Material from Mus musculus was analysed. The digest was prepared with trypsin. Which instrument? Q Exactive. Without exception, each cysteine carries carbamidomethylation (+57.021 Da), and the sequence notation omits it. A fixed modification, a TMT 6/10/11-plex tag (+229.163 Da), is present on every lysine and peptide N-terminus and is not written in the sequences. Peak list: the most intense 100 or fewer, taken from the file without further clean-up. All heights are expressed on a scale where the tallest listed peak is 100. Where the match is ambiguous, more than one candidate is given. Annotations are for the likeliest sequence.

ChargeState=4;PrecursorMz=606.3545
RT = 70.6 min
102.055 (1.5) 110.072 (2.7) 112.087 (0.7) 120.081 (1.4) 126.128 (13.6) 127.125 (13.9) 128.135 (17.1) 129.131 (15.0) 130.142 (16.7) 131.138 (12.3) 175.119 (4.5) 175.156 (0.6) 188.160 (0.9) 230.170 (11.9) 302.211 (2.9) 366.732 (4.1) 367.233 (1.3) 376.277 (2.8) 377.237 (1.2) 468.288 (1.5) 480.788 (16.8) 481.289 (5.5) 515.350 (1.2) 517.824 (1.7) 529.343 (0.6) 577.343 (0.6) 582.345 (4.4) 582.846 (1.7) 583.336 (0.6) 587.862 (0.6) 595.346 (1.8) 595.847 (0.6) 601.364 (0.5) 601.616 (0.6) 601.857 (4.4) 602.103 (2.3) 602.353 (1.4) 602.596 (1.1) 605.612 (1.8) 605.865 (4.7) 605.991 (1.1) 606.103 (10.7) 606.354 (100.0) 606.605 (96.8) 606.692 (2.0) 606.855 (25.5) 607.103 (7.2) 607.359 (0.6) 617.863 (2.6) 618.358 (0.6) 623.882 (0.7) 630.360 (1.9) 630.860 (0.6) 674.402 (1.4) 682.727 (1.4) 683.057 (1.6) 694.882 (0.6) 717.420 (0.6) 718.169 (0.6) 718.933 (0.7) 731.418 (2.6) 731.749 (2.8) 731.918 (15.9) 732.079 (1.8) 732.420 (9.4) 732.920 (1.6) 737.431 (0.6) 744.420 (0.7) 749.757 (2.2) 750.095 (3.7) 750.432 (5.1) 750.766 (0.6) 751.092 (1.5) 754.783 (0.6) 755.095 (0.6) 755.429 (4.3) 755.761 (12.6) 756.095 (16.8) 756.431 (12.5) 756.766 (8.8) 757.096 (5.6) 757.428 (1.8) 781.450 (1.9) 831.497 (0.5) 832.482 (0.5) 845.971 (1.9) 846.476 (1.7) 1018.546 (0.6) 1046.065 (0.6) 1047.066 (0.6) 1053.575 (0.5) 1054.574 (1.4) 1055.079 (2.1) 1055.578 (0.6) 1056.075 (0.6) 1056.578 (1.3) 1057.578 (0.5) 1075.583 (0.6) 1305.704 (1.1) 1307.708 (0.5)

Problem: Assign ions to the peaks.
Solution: 175.119 is y1 +R, 302.211 is y3²⁺ +AK, 366.732 is y4²⁺ +E, 480.788 is y6²⁺ +VE, 1075.583 is y7 +D, 630.360 is y9²⁺ +AI, 694.882 is y10²⁺ +E, 744.420 is y11²⁺ +V, 682.727 is y14³⁺ +SNK, 377.237 is b1 +F, 468.288 is b4²⁺ +SNK, 517.824 is b5²⁺ +V, 582.345 is b6²⁺ +E, 617.863 is b7²⁺ +A, 674.402 is b8²⁺ +I, 731.918 is b9²⁺ +D, 781.450 is b10²⁺ +V, 845.971 is b11²⁺ +E, 750.095 is b14³⁺ +EAK, 515.350 is y2-NH3, 601.857 is parent-H2O⁴⁺, 602.103 is parent-NH3⁴⁺, 606.354 is parent⁴⁺, 102.055 is imm(E), 112.087 is imm(R-NH3), 120.081 is imm(F), 230.170 is whole tag, 126.128 is reporter, 127.125 is reporter, 128.135 is reporter, 129.131 is reporter, 130.142 is reporter, 131.138 is reporter, 367.233 is y4²⁺ isotope, 481.289 is y6²⁺ isotope, 582.846 is b6²⁺ isotope, 602.353 is parent-NH3⁴⁺ isotope, 606.605 is parent⁴⁺ isotope, 606.855 is parent⁴⁺ 2nd isotope, 607.103 is parent⁴⁺ 3rd isotope, 630.860 is y9²⁺ isotope, 683.057 is y14³⁺ isotope, 732.420 is b9²⁺ isotope, 732.920 is b9²⁺ 2nd isotope, 750.432 is b14³⁺ isotope, 750.766 is b14³⁺ 2nd isotope, 846.476 is b11²⁺ isotope

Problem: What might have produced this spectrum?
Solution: FSNKVEAIDVEEAKR (0.99)

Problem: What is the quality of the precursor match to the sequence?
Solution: Error in ppm: +2.2 (calculated m/z 606.3532).

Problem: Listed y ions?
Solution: y1, y3, y4, y6, y7, y9, y10, y11 and y14.

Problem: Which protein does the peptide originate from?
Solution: DNA replication licensing factor MCM4 (Mcm4, P49717), residues 748 to 762.

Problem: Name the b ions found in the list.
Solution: b1, b4, b5, b6, b7, b8, b9, b10, b11 and b14.